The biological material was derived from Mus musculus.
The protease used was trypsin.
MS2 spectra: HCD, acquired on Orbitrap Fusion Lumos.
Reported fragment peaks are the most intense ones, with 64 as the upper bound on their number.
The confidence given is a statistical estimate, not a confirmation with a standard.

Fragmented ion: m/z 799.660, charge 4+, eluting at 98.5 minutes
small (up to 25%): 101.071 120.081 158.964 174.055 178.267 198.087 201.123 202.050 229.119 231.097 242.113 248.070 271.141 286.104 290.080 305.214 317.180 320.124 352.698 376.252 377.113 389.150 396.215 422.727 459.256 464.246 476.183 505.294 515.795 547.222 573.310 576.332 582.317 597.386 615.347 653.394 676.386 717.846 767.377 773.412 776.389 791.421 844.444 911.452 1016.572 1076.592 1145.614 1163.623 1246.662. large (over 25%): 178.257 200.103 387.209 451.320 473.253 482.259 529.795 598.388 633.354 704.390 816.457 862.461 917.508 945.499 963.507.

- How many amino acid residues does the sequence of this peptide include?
  Residues: 24.

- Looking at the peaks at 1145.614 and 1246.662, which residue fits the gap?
  It works out to 101.048, which fits threonine (T) (residue mass 101.048).

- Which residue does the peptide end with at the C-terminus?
  Lysine [K].

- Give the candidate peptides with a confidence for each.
  [TMTpro]-AEAGASATLSC[Carbamidomethyl]EVAQAQTEVTW[Dioxidation]FK[TMTpro] - 90%

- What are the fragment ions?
  101.071 imm(Q)
120.081 imm(F)
200.103 internal AQ
201.123 internal LS
229.119 internal EV
231.097 internal TE
248.070 internal SC[Carbamidomethyl]
271.141 internal AQA
290.080 internal C[Carbamidomethyl]E
305.214 whole tag
320.124 internal TW[Dioxidation]
376.252 b1
377.113 internal SC[Carbamidomethyl]E
389.150 internal C[Carbamidomethyl]EV
451.320 y1
459.256 y4^2+
476.183 internal SC[Carbamidomethyl]EV
505.294 b2
573.310 y6^2+
576.332 b3
598.388 y2
615.347 b4-H2O
633.354 b4
704.390 b5
773.412 b6-H2O
791.421 b6
816.457 y3
844.444 b7-H2O
862.461 b7
917.508 y4
945.499 b8-H2O
963.507 b8
1016.572 y5
1076.592 b9
1145.614 y6
1163.623 b10
1246.662 y7